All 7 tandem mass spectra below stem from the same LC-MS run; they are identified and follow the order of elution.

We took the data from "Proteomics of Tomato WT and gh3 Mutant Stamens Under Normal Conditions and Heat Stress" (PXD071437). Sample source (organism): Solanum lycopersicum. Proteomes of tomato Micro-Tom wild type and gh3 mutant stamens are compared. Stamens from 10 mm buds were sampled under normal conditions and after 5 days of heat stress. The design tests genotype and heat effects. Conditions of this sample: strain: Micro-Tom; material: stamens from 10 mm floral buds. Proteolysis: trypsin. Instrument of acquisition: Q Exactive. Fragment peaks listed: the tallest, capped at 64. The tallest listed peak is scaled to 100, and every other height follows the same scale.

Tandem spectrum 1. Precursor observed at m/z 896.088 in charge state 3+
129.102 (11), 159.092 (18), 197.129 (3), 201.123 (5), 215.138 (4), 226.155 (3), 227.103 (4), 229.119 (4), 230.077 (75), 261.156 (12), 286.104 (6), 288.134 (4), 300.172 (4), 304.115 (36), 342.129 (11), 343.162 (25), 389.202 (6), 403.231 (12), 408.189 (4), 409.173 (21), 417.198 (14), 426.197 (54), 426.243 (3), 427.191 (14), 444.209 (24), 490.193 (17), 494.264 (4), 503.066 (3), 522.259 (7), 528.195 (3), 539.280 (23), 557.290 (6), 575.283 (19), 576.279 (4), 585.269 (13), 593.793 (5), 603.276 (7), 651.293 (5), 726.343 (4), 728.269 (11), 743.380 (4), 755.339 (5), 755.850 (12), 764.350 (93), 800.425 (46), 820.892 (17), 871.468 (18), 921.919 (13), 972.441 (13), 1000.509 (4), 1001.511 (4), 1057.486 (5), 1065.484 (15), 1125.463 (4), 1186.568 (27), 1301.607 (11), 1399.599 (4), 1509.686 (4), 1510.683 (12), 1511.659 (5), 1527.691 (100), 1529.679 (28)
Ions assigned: 261.156 is y2, 403.231 is y4, 575.283 is y6, 800.425 is y8, 871.468 is y9, 1000.509 is y10, 1186.568 is y12, 593.793 is y12++, 1301.607 is y13, 651.293 is y13++, 1527.691 is y15, 764.350 is y15++, 820.892 is y16++, 921.919 is y18++, 972.441 is y19++, 1065.484 is y20++, 230.077 is b2, 343.162 is b3, 444.209 is b4, 557.290 is b5, 743.380 is b6, 129.102 is y1-H2O, 585.269 is y12-NH3++, 1509.686 is y15-H2O, 1510.683 is y15-NH3, 755.339 is y15-H2O++, 426.197 is b4-H2O, 539.280 is b5-H2O, 726.343 is b6-NH3, 197.129 is int(LT-H2O), 201.123 is int(DI-CO), 215.138 is int(LT), 226.155 is int(PK), 227.103 is int(PE), 229.119 is int(DI), 286.104 is int(TSD-H2O), 288.134 is int(WT), 300.172 is int(LW), 304.115 is int(TSD), 342.129 is int(PED), 417.198 is int(TSDI), 490.193 is int(WTSD), 528.195 is int(PEDGE), 159.092 is imm(W), 1001.511 is y10 13C
Peptide: DNLTLWTSDIPEDGEEAPKGDAANK
Conf.: firm
Theoretical neutral mass: 2685.2406 Da; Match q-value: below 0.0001; Protein: 14-3-3 protein 8 (TFT8, P93213)

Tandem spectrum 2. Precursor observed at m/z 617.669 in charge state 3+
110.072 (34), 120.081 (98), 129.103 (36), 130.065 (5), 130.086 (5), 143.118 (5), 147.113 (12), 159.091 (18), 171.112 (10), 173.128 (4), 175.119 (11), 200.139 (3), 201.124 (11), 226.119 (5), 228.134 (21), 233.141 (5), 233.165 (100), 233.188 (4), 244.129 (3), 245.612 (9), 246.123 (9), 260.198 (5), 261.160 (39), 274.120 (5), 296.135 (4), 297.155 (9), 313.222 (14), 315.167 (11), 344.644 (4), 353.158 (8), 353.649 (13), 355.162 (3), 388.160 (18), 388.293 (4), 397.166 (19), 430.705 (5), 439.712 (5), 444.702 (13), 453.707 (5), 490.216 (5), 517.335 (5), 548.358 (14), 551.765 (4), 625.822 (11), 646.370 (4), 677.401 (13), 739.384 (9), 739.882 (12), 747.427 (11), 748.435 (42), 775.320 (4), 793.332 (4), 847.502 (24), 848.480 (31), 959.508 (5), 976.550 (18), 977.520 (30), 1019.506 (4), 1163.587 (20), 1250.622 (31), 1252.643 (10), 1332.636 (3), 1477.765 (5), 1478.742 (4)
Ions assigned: 147.113 is y1, 260.198 is y2, 388.293 is y3, 517.335 is y4, 646.370 is y5, 747.427 is y6, 848.480 is y7, 977.520 is y8, 1163.587 is y9, 1250.622 is y10, 625.822 is y10++, 1477.765 is y13, 739.384 is y13++, 261.160 is b2, 129.103 is y1-H2O, 130.086 is y1-NH3, 959.508 is y8-H2O, 233.165 is a2, 143.118 is int(IG-CO), 171.112 is int(IG), 173.128 is int(IS-CO), 201.124 is int(IS), 228.134 is int(IGG), 246.123 is int(SW-CO), 274.120 is int(SW), 315.167 is int(GGIS), 120.081 is imm(F), 159.091 is imm(W), 739.882 is y13++ 13C
Peptide: LFIGGISWETTEEKLK
Conf.: firm
Theoretical neutral mass: 1849.9826 Da; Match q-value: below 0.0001; Protein: RRM domain-containing protein (LOC101260765, A0A3Q7J3B1)
Likely also present: HGSAHTDSIITEDKEVAELFLR/4 at m/z 617.82, with 175.119 is y1, 353.158 is b4, 490.216 is b5, 548.358 is y4, 677.401 is y5, 748.435 is y6, 847.502 is y7, 976.550 is y8

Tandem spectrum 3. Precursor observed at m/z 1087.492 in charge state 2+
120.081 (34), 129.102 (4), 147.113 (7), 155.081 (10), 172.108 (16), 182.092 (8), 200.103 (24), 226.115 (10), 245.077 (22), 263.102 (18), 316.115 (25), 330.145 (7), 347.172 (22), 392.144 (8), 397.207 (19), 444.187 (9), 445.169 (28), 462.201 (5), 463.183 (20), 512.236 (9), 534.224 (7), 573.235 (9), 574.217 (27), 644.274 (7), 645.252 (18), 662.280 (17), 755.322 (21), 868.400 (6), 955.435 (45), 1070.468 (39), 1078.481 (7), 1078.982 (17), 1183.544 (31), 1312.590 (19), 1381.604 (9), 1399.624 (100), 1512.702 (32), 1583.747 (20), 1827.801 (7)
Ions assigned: 147.113 is y1, 397.207 is y3, 512.236 is y4, 755.322 is y6, 868.400 is y7, 955.435 is y8, 1070.468 is y9, 1183.544 is y10, 1312.590 is y11, 1399.624 is y12, 1512.702 is y13, 1583.747 is y14, 1827.801 is y16, 200.103 is b2, 347.172 is b3, 462.201 is b4, 662.280 is b6, 129.102 is y1-H2O, 1381.604 is y12-H2O, 182.092 is b2-H2O, 330.145 is b3-NH3, 444.187 is b4-H2O, 445.169 is b4-NH3, 573.235 is b5-H2O, 574.217 is b5-NH3, 644.274 is b6-H2O, 645.252 is b6-NH3, 172.108 is a2, 1078.481 is parent-H2O++, 1078.982 is parent-NH3++, 245.077 is int(DE), 263.102 is int(FD), 316.115 is int(DEA), 392.144 is int(FDE), 463.183 is int(AFDE), 120.081 is imm(F)
Peptide: QAFDEAISELDSLNEDSYK
Conf.: firm
Theoretical neutral mass: 2172.9699 Da; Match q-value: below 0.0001; Protein: 14-3-3 protein 9 (TFT9, P93214)

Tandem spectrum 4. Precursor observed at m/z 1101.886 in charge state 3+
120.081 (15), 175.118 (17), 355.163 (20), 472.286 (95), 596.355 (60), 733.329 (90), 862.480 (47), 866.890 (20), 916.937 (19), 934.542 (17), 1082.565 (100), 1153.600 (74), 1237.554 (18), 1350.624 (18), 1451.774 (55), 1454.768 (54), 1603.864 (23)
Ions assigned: 175.118 is y1, 472.286 is y4, 862.480 is y8, 1082.565 is y10, 1153.600 is y11, 1454.768 is y14, 1237.554 is b11, 1350.624 is b12, 733.329 is b13++, 916.937 is b17-NH3++
Peptide: NPLDEHSDLDTIDLATVSTLAGYGYGLPISR
Conf.: good
Theoretical neutral mass: 3302.6307 Da; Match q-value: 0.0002; Protein: Protein-serine/threonine kinase (LOC101253414, A0A3Q7EE29)

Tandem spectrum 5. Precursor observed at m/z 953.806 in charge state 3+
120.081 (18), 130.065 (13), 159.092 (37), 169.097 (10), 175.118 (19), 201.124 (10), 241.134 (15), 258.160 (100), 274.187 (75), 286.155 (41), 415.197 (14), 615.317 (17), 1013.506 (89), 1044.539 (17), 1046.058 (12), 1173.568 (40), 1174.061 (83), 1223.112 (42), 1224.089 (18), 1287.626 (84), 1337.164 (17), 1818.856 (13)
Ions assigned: 175.118 is y1, 274.187 is y2, 615.317 is y5, 1013.506 is y9, 1044.539 is y18++, 1173.568 is y21++, 1223.112 is y22++, 1287.626 is y23++, 1337.164 is y24++, 286.155 is b2, 415.197 is b3, 258.160 is a2, 120.081 is imm(F), 159.092 is imm(W), 1174.061 is y21++ 13C
Peptide: WVEVGNSGMFRPEMLLPMGLPEDVR
Conf.: good
Theoretical neutral mass: 2858.3918 Da; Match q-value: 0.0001

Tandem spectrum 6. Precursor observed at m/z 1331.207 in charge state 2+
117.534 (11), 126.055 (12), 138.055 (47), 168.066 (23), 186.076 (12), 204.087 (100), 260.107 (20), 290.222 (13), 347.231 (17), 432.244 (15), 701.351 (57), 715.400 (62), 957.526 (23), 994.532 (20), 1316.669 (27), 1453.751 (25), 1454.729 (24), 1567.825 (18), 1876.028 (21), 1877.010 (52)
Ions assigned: 347.231 is y3, 715.400 is y7, 957.526 is y9, 1316.669 is y12, 1453.751 is y13, 1876.028 is y17, 260.107 is b3
Peptide: GAMLGLDQPVIIHMLDIEPAAESLK
Conf.: good
Theoretical neutral mass: 2660.3917 Da; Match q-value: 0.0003; Protein: Malate dehydrogenase (cMDH, Q645N0)

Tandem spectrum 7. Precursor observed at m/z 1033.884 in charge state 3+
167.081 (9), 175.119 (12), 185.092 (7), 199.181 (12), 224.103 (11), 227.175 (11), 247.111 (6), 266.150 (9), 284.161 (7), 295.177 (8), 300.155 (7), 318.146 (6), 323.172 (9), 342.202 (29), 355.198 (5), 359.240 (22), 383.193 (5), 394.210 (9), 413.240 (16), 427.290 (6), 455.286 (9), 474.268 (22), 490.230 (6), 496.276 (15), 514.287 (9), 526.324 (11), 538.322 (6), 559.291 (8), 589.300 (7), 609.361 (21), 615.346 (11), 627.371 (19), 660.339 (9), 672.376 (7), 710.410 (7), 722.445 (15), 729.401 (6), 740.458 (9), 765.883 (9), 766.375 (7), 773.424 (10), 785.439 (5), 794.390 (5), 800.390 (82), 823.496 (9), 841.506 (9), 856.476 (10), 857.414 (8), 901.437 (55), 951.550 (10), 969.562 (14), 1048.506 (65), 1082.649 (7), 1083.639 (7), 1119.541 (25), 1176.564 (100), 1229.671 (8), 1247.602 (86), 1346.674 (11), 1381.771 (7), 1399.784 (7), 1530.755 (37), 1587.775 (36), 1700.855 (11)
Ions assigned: 175.119 is y1, 359.240 is y3, 474.268 is y4, 589.300 is y5, 800.390 is y7, 901.437 is y8, 1048.506 is y9, 1119.541 is y10, 1176.564 is y11, 1247.602 is y12, 1346.674 is y13, 1530.755 is y15, 765.883 is y15++, 1587.775 is y16, 794.390 is y16++, 1700.855 is y17, 227.175 is b2, 342.202 is b3, 455.286 is b4, 526.324 is b5, 627.371 is b6, 740.458 is b7, 841.506 is b8, 969.562 is b10, 1082.649 is b11, 1229.671 is b12, 1399.784 is b14, 609.361 is b6-H2O, 722.445 is b7-H2O, 823.496 is b8-H2O, 951.550 is b10-H2O, 1381.771 is b14-H2O, 199.181 is a2, 427.290 is a4, 167.081 is int(PS-H2O), 185.092 is int(PS), 247.111 is int(M(ox)V), 266.150 is int(PSV-H2O), 284.161 is int(PSV), 300.155 is int(DLA), 318.146 is int(M(ox)VA), 355.198 is int(LGPS), 413.240 is int(IDLA)
Peptide: IIDLATLTGAIM(ox)VALGPSVAGAFTPNDDLAR
Conf.: firm
Theoretical neutral mass: 3098.6322 Da; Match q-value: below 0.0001